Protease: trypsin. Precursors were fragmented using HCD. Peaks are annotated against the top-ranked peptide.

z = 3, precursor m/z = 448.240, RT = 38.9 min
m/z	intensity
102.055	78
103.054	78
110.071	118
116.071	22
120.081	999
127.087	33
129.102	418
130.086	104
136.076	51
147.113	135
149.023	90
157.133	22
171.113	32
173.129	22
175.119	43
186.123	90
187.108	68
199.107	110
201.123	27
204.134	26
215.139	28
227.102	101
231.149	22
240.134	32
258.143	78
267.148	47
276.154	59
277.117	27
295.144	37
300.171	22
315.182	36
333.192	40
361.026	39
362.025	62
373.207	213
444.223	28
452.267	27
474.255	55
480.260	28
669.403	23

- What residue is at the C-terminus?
  K, that is, lysine.

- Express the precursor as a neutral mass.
  1341.698 Da, i.e. (m/z − 1.00728) × 3.

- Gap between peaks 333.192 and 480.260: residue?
  Measured gap 147.068 versus residue mass 147.068: a match to phenylalanine (F).

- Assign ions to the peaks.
  Imm-E: 102.055
Imm-F: 120.081
y1-H2O: 129.102
y1-NH3: 130.086
y1: 147.113
int(TP-CO): 171.113
int(GK): 186.123
y3^2: 187.108
int(TP): 199.107
int(IT): 215.139
int(PE): 227.102
y2-H2O: 258.143
int(FF-CO): 267.148
y2: 276.154
int(FE): 277.117
int(FF): 295.144
b3-H2O: 315.182
b3: 333.192
y3: 373.207
a4: 452.267
y4: 474.255
b4: 480.260

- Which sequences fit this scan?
  FGKFFEITPEK (confidence 0.99)